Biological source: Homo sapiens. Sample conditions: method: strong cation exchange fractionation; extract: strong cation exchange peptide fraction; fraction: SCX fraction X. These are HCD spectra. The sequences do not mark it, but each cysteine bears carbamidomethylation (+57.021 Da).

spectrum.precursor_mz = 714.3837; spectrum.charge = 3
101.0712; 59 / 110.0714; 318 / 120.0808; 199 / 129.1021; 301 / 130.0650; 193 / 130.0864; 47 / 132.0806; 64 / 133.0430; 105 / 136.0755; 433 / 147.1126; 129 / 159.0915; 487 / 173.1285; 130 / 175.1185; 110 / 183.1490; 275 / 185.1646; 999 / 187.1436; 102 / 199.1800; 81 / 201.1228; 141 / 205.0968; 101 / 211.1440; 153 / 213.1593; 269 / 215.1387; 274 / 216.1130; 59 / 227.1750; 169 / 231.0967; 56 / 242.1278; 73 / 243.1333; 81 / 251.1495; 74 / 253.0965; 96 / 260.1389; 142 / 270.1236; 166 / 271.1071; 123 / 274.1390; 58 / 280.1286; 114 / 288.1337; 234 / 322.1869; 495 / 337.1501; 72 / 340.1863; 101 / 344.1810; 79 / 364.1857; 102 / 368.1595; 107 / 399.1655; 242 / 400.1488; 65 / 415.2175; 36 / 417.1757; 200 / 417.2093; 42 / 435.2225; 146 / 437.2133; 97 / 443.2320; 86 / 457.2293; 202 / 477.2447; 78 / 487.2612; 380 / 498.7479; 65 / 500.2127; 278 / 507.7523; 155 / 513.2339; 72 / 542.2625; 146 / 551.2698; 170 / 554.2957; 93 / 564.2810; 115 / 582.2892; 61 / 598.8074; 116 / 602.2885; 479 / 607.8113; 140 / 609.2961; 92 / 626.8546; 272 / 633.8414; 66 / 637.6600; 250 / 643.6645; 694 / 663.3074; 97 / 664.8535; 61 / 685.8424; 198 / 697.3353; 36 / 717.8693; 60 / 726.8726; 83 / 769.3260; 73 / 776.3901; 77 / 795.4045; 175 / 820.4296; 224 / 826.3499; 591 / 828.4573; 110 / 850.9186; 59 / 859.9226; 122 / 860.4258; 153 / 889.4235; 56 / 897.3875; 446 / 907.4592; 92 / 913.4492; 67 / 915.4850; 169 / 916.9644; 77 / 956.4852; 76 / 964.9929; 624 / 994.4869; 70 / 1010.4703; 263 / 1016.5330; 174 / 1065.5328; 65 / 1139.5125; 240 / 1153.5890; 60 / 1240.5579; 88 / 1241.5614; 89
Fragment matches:
ion	m/z
y3	274.1390
y5	487.2612
y6	602.2885
y8	828.4573
y9	915.4850
y10	1016.5330
y11	1153.5890
y12(2+)	633.8414
y14(2+)	726.8726
y15(2+)	795.4045
y16(2+)	859.9226
y18(2+)	964.9929
y18(3+)	643.6645
b2	213.1593
y14-18(2+)	717.8693
y16-18(2+)	850.9186
y17-18(2+)	907.4592
y18-17(2+)	956.4852
b10-18(2+)	554.2957
a2	185.1646
int(PLE)	340.1863
int(LEHG)	437.2133
int(PLEH)	477.2447
int(PLEHGE)	663.3074
immonium H	110.0714
y16(2+) 13C	860.4258
Candidate: LVPLEHGEIHTSLIN[Deamidated]GRPSA (high)
Molecular formula: C94H153N27O30; Monoisotopic mass: 2140.1277 Da; Precursor error: +0.7 ppm; Share of listed intensity explained: 33%; Organism: Homo sapiens; Residues the ladder does not order: L1-V2, P3-L4, G7-E8, G16-R17, P18-A20